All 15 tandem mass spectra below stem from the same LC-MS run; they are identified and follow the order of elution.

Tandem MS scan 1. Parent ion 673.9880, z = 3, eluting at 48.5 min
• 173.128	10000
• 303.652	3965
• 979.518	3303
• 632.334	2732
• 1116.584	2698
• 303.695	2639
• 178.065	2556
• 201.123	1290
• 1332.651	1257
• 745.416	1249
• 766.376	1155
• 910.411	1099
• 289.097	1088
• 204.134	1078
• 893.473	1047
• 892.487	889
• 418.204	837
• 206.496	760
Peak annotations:
* 418.204 = y3 +ENR
* 632.334 = y5 +TL
* 745.416 = y6 +L
* 892.487 = y7 +F
* 979.518 = y8 +S
* 1116.584 = y9 +H
* 1332.651 = y11 +SE
* 766.376 = y13²⁺ +AQ
* 201.123 = b2 +TV
* 173.128 = a2
* 289.097 = C[Carbamidomethyl]Q internal
Proposed peptide: TVC[Carbamidomethyl]QAQSEHSFLTLENR 99%
Chemical formula: C84H134N26O30S
Theoretical neutral mass: 2018.9480 Da
Intensity explained: 67%
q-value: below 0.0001

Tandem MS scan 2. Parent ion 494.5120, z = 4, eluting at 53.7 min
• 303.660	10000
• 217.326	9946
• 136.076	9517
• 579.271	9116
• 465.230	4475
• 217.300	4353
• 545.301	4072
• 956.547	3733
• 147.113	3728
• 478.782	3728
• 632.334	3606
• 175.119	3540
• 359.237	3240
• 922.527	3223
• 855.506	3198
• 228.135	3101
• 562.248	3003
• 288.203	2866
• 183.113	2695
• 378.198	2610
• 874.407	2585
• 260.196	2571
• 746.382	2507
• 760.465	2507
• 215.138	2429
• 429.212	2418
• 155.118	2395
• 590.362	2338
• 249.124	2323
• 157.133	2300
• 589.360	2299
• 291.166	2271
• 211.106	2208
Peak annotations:
* 147.113 = y1 +K
* 291.166 = y3 +GS
* 378.198 = y4 +S
* 465.230 = y5 +S
* 579.271 = y6 +N
* 562.248 = y6-NH3
* 136.076 = immonium Y
Proposed peptide: KKLYLFEVNNFNSSGSK 90%
Chemical formula: C90H139N23O27
Theoretical neutral mass: 1974.0211 Da
Intensity explained: 28%
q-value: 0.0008

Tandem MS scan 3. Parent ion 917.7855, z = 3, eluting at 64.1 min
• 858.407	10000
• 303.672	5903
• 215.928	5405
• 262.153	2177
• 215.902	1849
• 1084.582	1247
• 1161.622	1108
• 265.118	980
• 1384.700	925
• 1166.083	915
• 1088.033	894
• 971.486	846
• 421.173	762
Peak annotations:
* 262.153 = y2 +SR
* 858.407 = y8
* 971.486 = y9 +I
* 1084.582 = y10 +L
* 1384.700 = y13 +DGK
* 1088.033 = y20²⁺
* 1166.083 = y22²⁺ +GV
* 421.173 = b3 +YEQ
* 265.118 = a2
Proposed peptide: YEQGVMVSMVDKDGKLIPQQGADSR 90%
Chemical formula: C116H191N33O40S2
Theoretical neutral mass: 2750.3368 Da
Intensity explained: 57%
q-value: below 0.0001

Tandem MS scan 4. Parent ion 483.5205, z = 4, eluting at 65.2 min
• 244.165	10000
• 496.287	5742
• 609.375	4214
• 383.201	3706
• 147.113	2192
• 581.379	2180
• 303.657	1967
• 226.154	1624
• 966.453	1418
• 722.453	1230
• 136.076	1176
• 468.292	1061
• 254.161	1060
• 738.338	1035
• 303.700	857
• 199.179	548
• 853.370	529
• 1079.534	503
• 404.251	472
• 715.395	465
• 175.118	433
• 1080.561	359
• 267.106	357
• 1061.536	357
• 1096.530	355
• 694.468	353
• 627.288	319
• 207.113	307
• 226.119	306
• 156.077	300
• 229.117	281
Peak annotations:
* 147.113 = y1 +K
* 244.165 = y2 +P
* 715.395 = y7
* 1096.530 = y10 +DEH
* 254.161 = b2 +RP
* 383.201 = b3 +E
* 496.287 = b4 +L
* 609.375 = b5 +L
* 722.453 = b6 +L
* 226.154 = y2-H2O
* 468.292 = a4
* 581.379 = a5
* 229.117 = LD internal
* 267.106 = EH internal
Proposed peptide: RPELLLLDEHTAALDPK 99%
Chemical formula: C86H143N23O27
Theoretical neutral mass: 1930.0524 Da
Intensity explained: 75%
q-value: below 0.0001

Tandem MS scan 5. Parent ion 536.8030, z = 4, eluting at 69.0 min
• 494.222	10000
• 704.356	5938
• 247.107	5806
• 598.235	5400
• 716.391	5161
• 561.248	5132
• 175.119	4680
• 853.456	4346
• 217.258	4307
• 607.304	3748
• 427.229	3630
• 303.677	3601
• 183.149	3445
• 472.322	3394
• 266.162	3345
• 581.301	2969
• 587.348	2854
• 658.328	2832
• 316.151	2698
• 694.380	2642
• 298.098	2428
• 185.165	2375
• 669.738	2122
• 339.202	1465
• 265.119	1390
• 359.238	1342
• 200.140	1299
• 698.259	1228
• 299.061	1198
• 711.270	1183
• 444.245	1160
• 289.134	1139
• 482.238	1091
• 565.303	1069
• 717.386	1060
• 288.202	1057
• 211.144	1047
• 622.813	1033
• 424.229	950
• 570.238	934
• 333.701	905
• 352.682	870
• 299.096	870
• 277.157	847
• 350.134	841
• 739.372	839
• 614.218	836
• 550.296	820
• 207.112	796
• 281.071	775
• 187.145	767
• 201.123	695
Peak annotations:
* 316.151 = y3 +PEA
* 444.245 = y4 +K
* 739.372 = y7 +SAH
* 266.162 = b2 +KH
* 482.238 = b4 +SE
* 581.301 = b5 +V
* 694.380 = b6 +L
* 717.386 = y13-NH3²⁺
Proposed peptide: KHSEVLPLQFLISAHKPEA 90%
Chemical formula: C99H158N26O27
Theoretical neutral mass: 2143.1790 Da
Intensity explained: 13%
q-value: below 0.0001

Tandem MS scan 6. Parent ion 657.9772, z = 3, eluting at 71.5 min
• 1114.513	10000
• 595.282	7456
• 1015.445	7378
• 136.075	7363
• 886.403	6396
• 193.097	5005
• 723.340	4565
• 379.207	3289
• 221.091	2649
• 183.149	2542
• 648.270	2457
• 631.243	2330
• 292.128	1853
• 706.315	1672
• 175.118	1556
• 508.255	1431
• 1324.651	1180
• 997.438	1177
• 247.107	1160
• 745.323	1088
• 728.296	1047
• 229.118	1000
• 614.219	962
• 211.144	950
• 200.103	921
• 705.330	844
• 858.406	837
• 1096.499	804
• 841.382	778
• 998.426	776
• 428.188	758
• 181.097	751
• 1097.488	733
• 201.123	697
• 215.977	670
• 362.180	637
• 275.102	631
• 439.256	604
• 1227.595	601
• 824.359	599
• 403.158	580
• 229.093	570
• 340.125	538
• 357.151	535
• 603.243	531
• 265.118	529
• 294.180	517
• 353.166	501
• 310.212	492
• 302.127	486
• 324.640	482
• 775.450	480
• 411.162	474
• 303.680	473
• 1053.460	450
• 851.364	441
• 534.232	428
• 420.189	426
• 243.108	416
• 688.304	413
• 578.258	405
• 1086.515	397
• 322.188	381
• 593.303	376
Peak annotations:
* 175.118 = y1 +R
* 322.188 = y2 +F
* 379.207 = y3 +G
* 508.255 = y4 +E
* 595.282 = y5 +S
* 723.340 = y6 +Q
* 886.403 = y7 +Y
* 1015.445 = y8 +E
* 1114.513 = y9 +V
* 1227.595 = y10 +I
* 1324.651 = y11 +P
* 221.091 = b2 +GY
* 292.128 = b3 +A
* 420.189 = b4 +Q
* 534.232 = b5 +N
* 648.270 = b6 +N
* 745.323 = b7 +P
* 858.406 = b8 +I
* 1086.515 = b10 +VE
* 578.258 = y5-NH3
* 705.330 = y6-H2O
* 706.315 = y6-NH3
* 353.166 = y6-H2O²⁺
* 997.438 = y8-H2O
* 998.426 = y8-NH3
* 1096.499 = y9-H2O
* 1097.488 = y9-NH3
* 403.158 = b4-NH3
* 631.243 = b6-NH3
* 728.296 = b7-NH3
* 841.382 = b8-NH3
* 193.097 = a2
* 183.149 = PI-CO internal
* 200.103 = AQ internal
* 201.123 = VE-CO internal
* 211.144 = PI internal
* 229.093 = NN internal
* 229.118 = VE internal
* 243.108 = QN internal
* 310.212 = PIV internal
* 357.151 = QNN internal
* 428.188 = AQNN internal
* 439.256 = PIVE internal
* 136.075 = immonium Y
Proposed peptide: GYAQNNPIVEYQSEGFR 99%
Chemical formula: C87H126N24O29
Theoretical neutral mass: 1970.9123 Da
Intensity explained: 88%
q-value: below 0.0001

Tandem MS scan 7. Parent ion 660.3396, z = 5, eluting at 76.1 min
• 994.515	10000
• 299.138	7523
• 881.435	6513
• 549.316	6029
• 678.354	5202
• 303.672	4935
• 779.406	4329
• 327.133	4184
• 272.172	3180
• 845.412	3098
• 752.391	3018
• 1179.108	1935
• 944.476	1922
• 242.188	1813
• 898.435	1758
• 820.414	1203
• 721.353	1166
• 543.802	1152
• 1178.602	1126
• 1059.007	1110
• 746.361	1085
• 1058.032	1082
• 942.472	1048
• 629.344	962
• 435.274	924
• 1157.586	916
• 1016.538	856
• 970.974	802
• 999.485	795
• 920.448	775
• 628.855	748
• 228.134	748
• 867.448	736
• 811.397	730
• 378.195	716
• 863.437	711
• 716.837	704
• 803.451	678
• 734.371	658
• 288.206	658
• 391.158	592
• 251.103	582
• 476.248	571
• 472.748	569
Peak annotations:
* 288.206 = y2 +IR
* 435.274 = y3 +F
* 549.316 = y4 +N
* 678.354 = y5 +E
* 779.406 = y6 +T
* 942.472 = y7 +Y
* 920.448 = y16²⁺
* 970.974 = y17²⁺ +T
* 242.188 = b2 +IK
* 543.802 = b9²⁺
* 628.855 = b11²⁺ +VA
* 1178.602 = b22²⁺
* 811.397 = y14-H2O²⁺
* 1179.108 = b22²⁺ isotope
Proposed peptide: IKPSRFEEVVATTSLNRPGASDYTENFIR 90%
Chemical formula: C145H229N41O47
Theoretical neutral mass: 3296.6790 Da
Intensity explained: 30%
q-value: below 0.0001

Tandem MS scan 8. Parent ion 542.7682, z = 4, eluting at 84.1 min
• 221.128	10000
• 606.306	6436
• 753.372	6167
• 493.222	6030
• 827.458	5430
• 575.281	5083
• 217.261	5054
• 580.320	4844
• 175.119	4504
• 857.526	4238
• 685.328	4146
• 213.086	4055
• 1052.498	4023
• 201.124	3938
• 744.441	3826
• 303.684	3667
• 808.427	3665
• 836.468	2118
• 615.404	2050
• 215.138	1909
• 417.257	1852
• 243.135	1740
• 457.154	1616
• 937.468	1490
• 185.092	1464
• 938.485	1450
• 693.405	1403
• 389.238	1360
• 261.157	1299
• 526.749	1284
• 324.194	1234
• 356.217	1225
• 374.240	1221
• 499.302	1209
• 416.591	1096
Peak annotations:
* 175.119 = y1 +R
* 417.257 = y3 +NK
* 580.320 = y4 +Y
* 693.405 = y5 +L
* 808.427 = y6 +D
* 937.468 = y7 +E
* 1052.498 = y8 +D
* 526.749 = y8²⁺
* 575.281 = y9²⁺ +P
* 243.135 = b2 +EI
* 493.222 = b4-H2O
* 606.306 = b5-H2O
* 753.372 = b6-H2O
* 215.138 = a2
* 185.092 = PD-CO internal
* 213.086 = PD internal
* 457.154 = PDED internal
Proposed peptide: EIMHLFFTPDEDLYNKR 99%
Chemical formula: C99H146N24O29S
Theoretical neutral mass: 2167.0408 Da
Intensity explained: 51%
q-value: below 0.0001

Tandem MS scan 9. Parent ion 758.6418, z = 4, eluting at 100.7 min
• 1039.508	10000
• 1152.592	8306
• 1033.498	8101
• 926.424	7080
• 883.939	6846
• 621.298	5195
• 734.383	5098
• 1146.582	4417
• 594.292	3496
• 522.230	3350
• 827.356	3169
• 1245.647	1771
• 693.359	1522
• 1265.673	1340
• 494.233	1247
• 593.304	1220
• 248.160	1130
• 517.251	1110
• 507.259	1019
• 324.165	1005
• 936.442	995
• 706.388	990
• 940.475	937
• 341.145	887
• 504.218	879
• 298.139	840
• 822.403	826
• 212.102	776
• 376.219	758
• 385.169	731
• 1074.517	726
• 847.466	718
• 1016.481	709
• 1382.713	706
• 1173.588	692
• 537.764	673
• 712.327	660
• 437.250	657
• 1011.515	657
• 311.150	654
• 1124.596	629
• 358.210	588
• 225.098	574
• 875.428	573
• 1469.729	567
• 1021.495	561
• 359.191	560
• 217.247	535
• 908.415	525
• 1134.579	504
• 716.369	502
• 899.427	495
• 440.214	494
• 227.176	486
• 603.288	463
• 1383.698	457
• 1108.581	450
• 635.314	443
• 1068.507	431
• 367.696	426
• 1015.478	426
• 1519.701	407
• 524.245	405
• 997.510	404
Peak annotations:
* 248.160 = y2 +TK
* 376.219 = y3 +Q
* 507.259 = y4 +M
* 594.292 = y5 +S
* 693.359 = y6 +V
* 822.403 = y7 +E
* 936.442 = y8 +N
* 1033.498 = y9 +P
* 517.251 = y9²⁺
* 1146.582 = y10 +L
* 1245.647 = y11 +V
* 1382.713 = y12 +H
* 1469.729 = y13 +S
* 883.939 = y16²⁺ +PAE
* 940.475 = y17²⁺ +I
* 712.327 = b6
* 827.356 = b7 +D
* 926.424 = b8 +V
* 1039.508 = b9 +L
* 1152.592 = b10 +L
* 1265.673 = b11 +I
* 358.210 = y3-H2O
* 359.191 = y3-NH3
* 1015.478 = y9-H2O
* 875.428 = y16-NH3²⁺
* 908.415 = b8-H2O
* 1021.495 = b9-H2O
* 1134.579 = b10-H2O
* 1383.698 = b25-H2O²⁺
* 1011.515 = a9
* 1124.596 = a10
* 212.102 = PN internal
* 225.098 = SH internal
* 227.176 = LL internal
* 298.139 = PAE internal
* 324.165 = SHV internal
* 341.145 = PNE internal
* 385.169 = PAES internal
* 437.250 = SHVL internal
* 440.214 = PNEV internal
* 522.230 = PAESH internal
* 621.298 = PAESHV internal
Proposed peptide: KGYTFDDVLLIPAESHVLPNEVSMQTK 99%
Chemical formula: C136H215N33O43S
Theoretical neutral mass: 3030.5372 Da
Intensity explained: 82%
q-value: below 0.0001

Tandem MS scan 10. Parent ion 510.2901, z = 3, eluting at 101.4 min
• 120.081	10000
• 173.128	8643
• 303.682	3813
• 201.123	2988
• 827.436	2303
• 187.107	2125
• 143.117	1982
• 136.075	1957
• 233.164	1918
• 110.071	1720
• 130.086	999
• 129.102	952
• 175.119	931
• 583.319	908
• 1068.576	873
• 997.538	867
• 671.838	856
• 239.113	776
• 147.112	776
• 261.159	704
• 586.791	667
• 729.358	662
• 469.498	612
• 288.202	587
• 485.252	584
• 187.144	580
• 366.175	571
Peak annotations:
* 147.112 = y1 +K
* 583.319 = y5
* 827.436 = y7 +ML
* 997.538 = y9 +GI
* 1068.576 = y10 +A
* 201.123 = b2 +SL
* 129.102 = y1-H2O
* 130.086 = y1-NH3
* 173.128 = a2
* 233.164 = LF-CO internal
* 261.159 = LF internal
* 366.175 = LHD internal
* 110.071 = immonium H
* 120.081 = immonium F
Proposed peptide: SLLFAGIMLHDLAK 90%
Chemical formula: C71H117N17O18S
Theoretical neutral mass: 1527.8483 Da
Intensity explained: 68%
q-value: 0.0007

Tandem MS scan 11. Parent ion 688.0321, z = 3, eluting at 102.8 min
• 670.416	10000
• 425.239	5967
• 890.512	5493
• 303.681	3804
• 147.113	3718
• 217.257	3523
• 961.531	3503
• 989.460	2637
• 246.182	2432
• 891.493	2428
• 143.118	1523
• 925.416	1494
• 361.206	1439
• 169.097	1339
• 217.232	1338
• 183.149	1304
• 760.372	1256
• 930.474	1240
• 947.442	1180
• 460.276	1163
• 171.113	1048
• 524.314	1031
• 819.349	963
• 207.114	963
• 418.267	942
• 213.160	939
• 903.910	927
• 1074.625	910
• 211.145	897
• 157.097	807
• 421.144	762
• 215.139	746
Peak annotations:
* 147.113 = y1 +K
* 246.182 = y2 +V
* 361.206 = y3 +D
* 460.276 = y4 +V
* 670.416 = y6 +PI
* 890.512 = y8 +GY
* 961.531 = y9 +A
* 1074.625 = y10 +L
* 171.113 = b2 +GL
* 143.118 = a2
* 157.097 = GV internal
* 183.149 = PI-CO internal
* 211.145 = PI internal
* 213.160 = VL internal
* 425.239 = PIVD internal
Proposed peptide: GLIESM[Oxidation]ANGVLAGYPIVDVK 90%
Chemical formula: C92H152N22O29S
Theoretical neutral mass: 2061.0816 Da
Intensity explained: 61%
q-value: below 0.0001

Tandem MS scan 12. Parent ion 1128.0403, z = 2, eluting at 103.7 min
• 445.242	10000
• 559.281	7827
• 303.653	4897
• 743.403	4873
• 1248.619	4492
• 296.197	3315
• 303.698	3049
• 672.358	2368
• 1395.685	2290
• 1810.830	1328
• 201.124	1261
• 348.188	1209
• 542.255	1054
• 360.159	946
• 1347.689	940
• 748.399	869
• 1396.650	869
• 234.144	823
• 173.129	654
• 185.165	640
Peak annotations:
* 234.144 = y2 +SK
* 348.188 = y3 +N
* 559.281 = y5 +NP
* 743.403 = y7 +AI
* 1248.619 = y12
* 1395.685 = y13 +F
* 201.124 = b2 +IS
* 445.242 = b4 +IM
* 1810.830 = b17
* 296.197 = b3-H2O
* 173.129 = a2
* 360.159 = IMD internal
Proposed peptide: ISIMDGDQFGSDFVAINPNSK 99%
Chemical formula: C98H151N25O34S
Theoretical neutral mass: 2254.0576 Da
Intensity explained: 73%
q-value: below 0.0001

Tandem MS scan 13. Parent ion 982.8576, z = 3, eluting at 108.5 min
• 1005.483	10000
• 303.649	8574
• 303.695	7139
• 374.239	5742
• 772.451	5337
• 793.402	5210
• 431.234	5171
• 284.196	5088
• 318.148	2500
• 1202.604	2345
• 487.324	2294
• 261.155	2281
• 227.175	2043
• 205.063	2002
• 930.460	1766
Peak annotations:
* 261.155 = y2 +NK
* 374.239 = y3 +L
* 487.324 = y4 +I
* 772.451 = y7 +VAD
* 227.175 = b2 +LL
* 284.196 = b3 +G
* 431.234 = b4 +M[Oxidation]
* 205.063 = GM[Oxidation] internal
* 318.148 = LGM[Oxidation] internal
Proposed peptide: LLGM[Oxidation]IDVESLNNNYKQNLVVADILNK 90%
Chemical formula: C129H216N34O42S
Theoretical neutral mass: 2945.5532 Da
Intensity explained: 48%
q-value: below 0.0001

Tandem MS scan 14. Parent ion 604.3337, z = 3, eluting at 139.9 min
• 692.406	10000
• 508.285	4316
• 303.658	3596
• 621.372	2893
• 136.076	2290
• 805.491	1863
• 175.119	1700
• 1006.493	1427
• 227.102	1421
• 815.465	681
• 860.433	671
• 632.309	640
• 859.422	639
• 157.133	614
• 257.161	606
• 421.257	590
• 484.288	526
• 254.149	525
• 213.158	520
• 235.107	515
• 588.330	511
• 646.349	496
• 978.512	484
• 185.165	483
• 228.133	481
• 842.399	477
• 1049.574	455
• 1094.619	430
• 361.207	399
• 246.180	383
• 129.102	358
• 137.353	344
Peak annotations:
* 175.119 = y1 +R
* 421.257 = y3 +FV
* 508.285 = y4 +S
* 621.372 = y5 +I
* 692.406 = y6 +A
* 805.491 = y7 +I
* 632.309 = b6
* 859.422 = b8 +LN
* 1006.493 = b9 +F
* 257.161 = y2-NH3
* 1049.574 = y9-NH3
* 842.399 = b8-NH3
* 228.133 = LN internal
* 235.107 = SF internal
* 860.433 = b8 isotope
Proposed peptide: FGLEQGLNFIAISFVR 99%
Chemical formula: C86H131N21O22
Theoretical neutral mass: 1809.9778 Da
Intensity explained: 66%
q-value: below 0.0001

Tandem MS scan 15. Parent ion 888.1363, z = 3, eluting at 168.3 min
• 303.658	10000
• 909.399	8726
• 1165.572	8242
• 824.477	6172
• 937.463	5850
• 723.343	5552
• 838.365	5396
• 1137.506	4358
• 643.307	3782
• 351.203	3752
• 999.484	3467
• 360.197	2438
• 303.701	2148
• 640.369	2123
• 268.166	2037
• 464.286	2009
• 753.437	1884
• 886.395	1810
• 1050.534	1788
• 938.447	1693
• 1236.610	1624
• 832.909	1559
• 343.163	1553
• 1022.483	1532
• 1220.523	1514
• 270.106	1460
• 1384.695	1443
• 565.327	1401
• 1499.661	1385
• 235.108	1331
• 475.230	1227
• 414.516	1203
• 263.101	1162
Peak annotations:
* 351.203 = y3 +GFK
* 464.286 = y4 +I
* 565.327 = y5 +T
* 937.463 = y8 +NEE
* 1050.534 = y9 +I
* 1165.572 = y10 +D
* 1236.610 = y11 +A
* 640.369 = b6
* 753.437 = b7 +I
* 824.477 = b8 +A
* 343.163 = DIN internal
Proposed peptide: VGLQELIALAGVDFADINEETIGFK 90%
Chemical formula: C121H192N28O39
Theoretical neutral mass: 2661.3901 Da
Intensity explained: 36%
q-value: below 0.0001

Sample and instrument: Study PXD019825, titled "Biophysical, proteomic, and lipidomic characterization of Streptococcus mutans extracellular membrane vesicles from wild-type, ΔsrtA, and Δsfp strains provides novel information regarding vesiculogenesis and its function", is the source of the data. The sample was prepared from Streptococcus mutans serotype C. Enzymatic digestion was performed using trypsin. Note that the instrument was Q Exactive HF.